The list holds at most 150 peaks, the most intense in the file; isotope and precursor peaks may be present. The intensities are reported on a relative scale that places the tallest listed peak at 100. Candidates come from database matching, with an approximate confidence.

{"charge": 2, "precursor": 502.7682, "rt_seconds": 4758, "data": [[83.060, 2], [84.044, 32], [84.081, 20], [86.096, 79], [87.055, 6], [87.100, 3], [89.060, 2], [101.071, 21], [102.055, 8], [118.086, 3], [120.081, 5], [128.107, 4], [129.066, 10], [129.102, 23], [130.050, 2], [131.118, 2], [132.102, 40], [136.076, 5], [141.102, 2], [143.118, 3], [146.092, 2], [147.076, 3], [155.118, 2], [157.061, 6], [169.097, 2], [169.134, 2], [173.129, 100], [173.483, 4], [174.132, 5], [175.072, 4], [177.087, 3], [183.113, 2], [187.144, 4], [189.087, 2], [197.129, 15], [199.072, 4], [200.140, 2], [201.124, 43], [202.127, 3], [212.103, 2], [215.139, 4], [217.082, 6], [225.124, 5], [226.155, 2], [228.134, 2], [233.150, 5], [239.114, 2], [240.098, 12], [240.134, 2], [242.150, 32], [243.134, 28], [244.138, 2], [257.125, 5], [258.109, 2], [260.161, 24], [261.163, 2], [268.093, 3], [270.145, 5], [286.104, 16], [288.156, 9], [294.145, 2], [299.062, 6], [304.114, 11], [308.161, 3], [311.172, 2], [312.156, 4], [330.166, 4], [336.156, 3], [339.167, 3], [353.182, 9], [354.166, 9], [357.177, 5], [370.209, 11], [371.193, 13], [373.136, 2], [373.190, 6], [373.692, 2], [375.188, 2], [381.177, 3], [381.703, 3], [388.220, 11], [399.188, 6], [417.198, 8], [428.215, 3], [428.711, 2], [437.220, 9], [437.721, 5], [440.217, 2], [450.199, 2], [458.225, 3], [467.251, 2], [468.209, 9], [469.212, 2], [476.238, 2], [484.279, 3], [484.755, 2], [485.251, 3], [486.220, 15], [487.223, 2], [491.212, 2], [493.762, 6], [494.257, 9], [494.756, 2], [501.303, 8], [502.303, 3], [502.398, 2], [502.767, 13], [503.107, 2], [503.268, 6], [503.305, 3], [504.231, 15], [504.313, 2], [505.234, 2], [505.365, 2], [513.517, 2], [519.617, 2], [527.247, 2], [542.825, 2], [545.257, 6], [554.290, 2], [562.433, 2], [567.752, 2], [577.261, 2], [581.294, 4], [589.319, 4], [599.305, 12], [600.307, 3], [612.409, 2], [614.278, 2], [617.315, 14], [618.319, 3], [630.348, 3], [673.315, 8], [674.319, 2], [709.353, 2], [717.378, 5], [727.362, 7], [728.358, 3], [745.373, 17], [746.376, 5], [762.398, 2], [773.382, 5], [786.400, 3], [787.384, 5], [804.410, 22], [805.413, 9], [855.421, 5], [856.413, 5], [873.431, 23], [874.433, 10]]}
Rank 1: SLSSELQQL
Probability correct: 0.99
Mods: none | Chemical formula: C42H73N11O17 | Calculated monoisotopic mass: 1003.5186 Da | Mass error: +3.2 ppm | Bonds covered: 6 of 8 | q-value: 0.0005 | From protein: COMM domain-containing protein 4 (COMMD4, Q9H0A8) | Protein positions: 88-96 | Organism: Homo sapiens | Order not fixed by the main ion series: S1-L2, E5-L6
Peaks accounted for: immonium E-H2O = 84.04, immonium L/I = 86.10, immonium L/I 13C = 87.10, immonium Q = 101.07, immonium E = 102.06, y1 = 132.10, int(SS-CO) = 147.08, int(SS-H2O) = 157.06, a2 = 173.13, a2 13C = 174.13, int(SS) = 175.07, b2-H2O = 183.11, int(SE-CO) = 189.09, int(SE-H2O) = 199.07, b2 = 201.12, b2 13C = 202.13, int(SE) = 217.08, y2-H2O = 242.15, y2-NH3 = 243.13, y2-NH3 13C = 244.14, int(QQ) = 257.13, y2 = 260.16, y2 13C = 261.16, b3-H2O = 270.15, int(SSE-H2O) = 286.10, b3 = 288.16, int(SSE) = 304.11, int(SEL-H2O) = 312.16, int(SEL) = 330.17, b4-H2O = 357.18, y3-H2O = 370.21, y3-NH3 = 371.19, b4 = 375.19, y3 = 388.22, int(LSSE) = 417.20, int(SELQ) = 458.23, y4-NH3 = 484.28, b5-H2O = 486.22, b5-H2O 13C = 487.22, prec-H2O 2+ = 493.76, prec-NH3 2+ = 494.26, prec-NH3 2+ 13C = 494.76, prec 2+ = 502.77, prec 2+ 13C = 503.27, a6 = 589.32, b6-H2O = 599.31, b6-H2O 13C = 600.31, b6 = 617.32, b6 13C = 618.32, y5 = 630.35, y6 = 717.38, b7-H2O = 727.36, b7 = 745.37, b7 13C = 746.38, y7-H2O = 786.40, y7-NH3 = 787.38, y7 = 804.41, y7 13C = 805.41, b8-H2O = 855.42, b8-NH3 = 856.41, b8 = 873.43, b8 13C = 874.43

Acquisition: The material is from Homo sapiens. Recorded for this sample: run type: fraction series; strain: SK-N-MC expressing HLA-A*02:01; material: cells; health: Ewing sarcoma; treatment: interferon gamma; dose: 100 IU/mL; time: 24 h; extract: HLA class I peptides (bb7.2 immunoprecipitation); fraction: 3. The experiment did not involve protease digestion of the sample. The peptide ions were fragmented by HCD; the mass spectrometer was Orbitrap Fusion.